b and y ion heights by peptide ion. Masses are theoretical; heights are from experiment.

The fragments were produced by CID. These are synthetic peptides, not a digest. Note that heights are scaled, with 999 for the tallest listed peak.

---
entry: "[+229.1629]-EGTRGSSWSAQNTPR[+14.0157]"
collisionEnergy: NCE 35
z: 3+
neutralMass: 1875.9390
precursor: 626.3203
msms:
  - [189.135, 50, "y1+"]
  - [251.143, 10, "y4++"]
  - [286.187, 170, "y2+"]
  - [315.172, 30, "y5++"]
  - [337.195, 170, "b4++"]
  - [350.690, 20, "y6++"]
  - [359.213, 120, "b1+"]
  - [365.706, 50, "b5++"]
  - [387.235, 110, "y3+"]
  - [394.206, 30, "y7++"]
  - [409.222, 70, "b6++"]
  - [416.234, 40, "b2+"]
  - [452.738, 180, "b7++"]
  - [487.246, 50, "y8++"]
  - [501.278, 230, "y4+"]
  - [517.282, 110, "b3+"]
  - [530.762, 90, "y9++"]
  - [545.778, 110, "b8++"]
  - [574.278, 110, "y10++"]
  - [589.294, 460, "b9++"]
  - [602.789, 100, "y11++"]
  - [629.337, 20, "y5+"]
  - [673.383, 60, "b4+"]
  - [680.839, 70, "y12++"]
  - [688.841, 380, "b11++"]
  - [700.374, 320, "y6+"]
  - [730.405, 40, "b5+"]
  - [731.363, 150, "y13++"]
  - [745.863, 999, "b12++"]
  - [759.874, 549, "y14++"]
  - [787.406, 829, "y7+"]
  - [796.387, 819, "b13++"]
  - [817.437, 50, "b6+"]
  - [844.913, 220, "b14++"]
  - [904.469, 30, "b7+"]
  - [973.485, 150, "y8+"]
  - [1060.517, 40, "y9+"]
  - [1090.548, 20, "b8+"]
  - [1147.549, 30, "y10+"]
  - [1204.571, 100, "y11+"]
  - [1248.617, 30, "b10+"]
  - [1376.676, 10, "b11+"]

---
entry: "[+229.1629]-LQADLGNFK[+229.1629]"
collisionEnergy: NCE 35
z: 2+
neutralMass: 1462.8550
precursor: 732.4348
msms:
  - [343.254, 260, "b1+"]
  - [376.276, 240, "y1+"]
  - [471.313, 270, "b2+"]
  - [523.344, 160, "y2+"]
  - [542.350, 120, "b3+"]
  - [561.311, 50, "y8++"]
  - [637.387, 70, "y3+"]
  - [657.377, 999, "b4+"]
  - [694.409, 260, "y4+"]
  - [770.461, 120, "b5+"]
  - [807.493, 659, "y5+"]
  - [827.482, 50, "b6+"]
  - [922.520, 140, "y6+"]
  - [941.525, 80, "b7+"]
  - [993.557, 120, "y7+"]
  - [1088.594, 40, "b8+"]
  - [1121.615, 90, "y8+"]

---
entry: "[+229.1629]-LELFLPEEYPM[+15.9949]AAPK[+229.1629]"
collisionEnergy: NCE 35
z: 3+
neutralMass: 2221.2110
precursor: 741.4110
msms:
  - [343.254, 30, "b1+"]
  - [376.276, 60, "y1+"]
  - [430.249, 999, "y6++"]
  - [472.297, 80, "b2+"]
  - [473.328, 979, "y2+"]
  - [511.781, 100, "y7++"]
  - [544.366, 170, "y3+"]
  - [576.302, 40, "y8++"]
  - [585.381, 10, "b3+"]
  - [615.403, 90, "y4+"]
  - [689.350, 90, "y10++"]
  - [762.438, 30, "y5+"]
  - [845.533, 340, "b5+"]
  - [859.491, 300, "y6+"]
  - [875.968, 579, "y13++"]
  - [1022.554, 10, "y7+"]
  - [1071.629, 40, "b7+"]
  - [1200.671, 130, "b8+"]
  - [1363.735, 470, "b9+"]

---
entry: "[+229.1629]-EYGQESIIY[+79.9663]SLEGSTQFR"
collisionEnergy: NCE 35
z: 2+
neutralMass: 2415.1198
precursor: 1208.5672
msms:
  - [359.213, 120, "b1+"]
  - [450.246, 40, "y3+"]
  - [512.757, 30, "y9++"]
  - [522.276, 150, "b2+"]
  - [551.294, 110, "y4+"]
  - [579.298, 120, "b3+"]
  - [634.271, 30, "y10++"]
  - [638.326, 120, "y5+"]
  - [690.813, 30, "y11++"]
  - [695.347, 999, "y6+"]
  - [707.356, 360, "b4+"]
  - [747.355, 60, "y12++"]
  - [790.871, 50, "y13++"]
  - [824.390, 240, "y7+"]
  - [836.399, 759, "b5+"]
  - [855.393, 70, "y14++"]
  - [919.422, 100, "y15++"]
  - [923.431, 410, "b6+"]
  - [937.474, 240, "y8+"]
  - [947.933, 120, "y16++"]
  - [1024.506, 509, "y9+"]
  - [1029.464, 120, "y17++"]
  - [1036.515, 569, "b7+"]
  - [1149.599, 719, "b8+"]
  - [1267.535, 430, "y10+"]
  - [1380.620, 460, "y11+"]
  - [1392.629, 380, "b9+"]
  - [1479.661, 80, "b10+"]
  - [1493.704, 210, "y12+"]
  - [1580.736, 559, "y13+"]
  - [1592.745, 100, "b11+"]
  - [1709.778, 40, "y14+"]
  - [1721.787, 490, "b12+"]
  - [1778.809, 110, "b13+"]
  - [1837.837, 40, "y15+"]
  - [1865.841, 30, "b14+"]
  - [1894.858, 190, "y16+"]

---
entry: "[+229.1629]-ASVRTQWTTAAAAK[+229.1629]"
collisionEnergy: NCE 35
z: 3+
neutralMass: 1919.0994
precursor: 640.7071
msms:
  - [301.207, 69, "b1+"]
  - [322.208, 69, "b4++"]
  - [372.732, 34, "b5++"]
  - [376.276, 413, "y1+"]
  - [381.240, 34, "y6++"]
  - [388.239, 69, "b2+"]
  - [436.761, 69, "b6++"]
  - [447.313, 827, "y2+"]
  - [487.308, 103, "b3+"]
  - [518.350, 930, "y3+"]
  - [529.801, 103, "b7++"]
  - [580.325, 241, "b8++"]
  - [588.832, 103, "y9++"]
  - [589.387, 827, "y4+"]
  - [630.849, 482, "b9++"]
  - [660.424, 413, "y5+"]
  - [666.367, 758, "b10++"]
  - [701.886, 758, "b11++"]
  - [717.407, 103, "y11++"]
  - [737.404, 999, "b12++"]
  - [744.457, 34, "b5+"]
  - [761.472, 379, "y6+"]
  - [766.941, 103, "y12++"]
  - [772.923, 344, "b13++"]
  - [810.457, 241, "y13++"]
  - [862.520, 276, "y7+"]
  - [872.515, 172, "b6+"]
  - [1048.599, 34, "y8+"]
  - [1277.705, 34, "y10+"]
  - [1402.764, 34, "b11+"]
  - [1473.801, 34, "b12+"]

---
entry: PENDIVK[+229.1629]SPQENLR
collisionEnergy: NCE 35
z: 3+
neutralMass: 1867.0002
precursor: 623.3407
msms:
  - [227.103, 70, "b2+"]
  - [288.203, 10, "y2+"]
  - [341.146, 70, "b3+"]
  - [378.704, 30, "y6++"]
  - [402.246, 30, "y3+"]
  - [422.220, 20, "y7++"]
  - [456.173, 210, "b4+"]
  - [513.295, 190, "b7++"]
  - [531.289, 40, "y4+"]
  - [556.811, 170, "b8++"]
  - [569.257, 110, "b5+"]
  - [600.849, 749, "y8++"]
  - [605.337, 100, "b9++"]
  - [650.383, 769, "y9++"]
  - [659.347, 30, "y5+"]
  - [668.325, 50, "b6+"]
  - [669.367, 40, "b10++"]
  - [706.925, 400, "y10++"]
  - [733.888, 30, "b11++"]
  - [756.400, 480, "y6+"]
  - [764.438, 220, "y11++"]
  - [790.910, 20, "b12++"]
  - [821.460, 999, "y12++"]
  - [843.432, 290, "y7+"]
  - [847.452, 70, "b13++"]
  - [885.981, 270, "y13++"]
  - [1112.615, 10, "b8+"]

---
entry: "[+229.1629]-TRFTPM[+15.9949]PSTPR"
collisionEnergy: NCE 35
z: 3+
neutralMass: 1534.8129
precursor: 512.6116
msms:
  - [175.119, 151, "y1+"]
  - [230.629, 182, "y4++"]
  - [244.163, 151, "b2++"]
  - [272.172, 121, "y2+"]
  - [279.156, 121, "y5++"]
  - [317.697, 61, "b3++"]
  - [331.218, 30, "b1+"]
  - [352.673, 30, "y6++"]
  - [368.221, 151, "b4++"]
  - [373.219, 61, "y3+"]
  - [401.200, 182, "y7++"]
  - [416.748, 121, "b5++"]
  - [451.724, 61, "y8++"]
  - [460.251, 121, "y4+"]
  - [487.319, 151, "b2+"]
  - [490.265, 636, "b6++"]
  - [538.792, 61, "b7++"]
  - [557.304, 999, "y5+"]
  - [582.308, 121, "b8++"]
  - [603.308, 61, "y10++"]
  - [632.831, 545, "b9++"]
  - [634.387, 91, "b3+"]
  - [681.358, 787, "b10++"]
  - [704.340, 121, "y6+"]
  - [735.435, 61, "b4+"]
  - [801.392, 121, "y7+"]
  - [902.440, 30, "y8+"]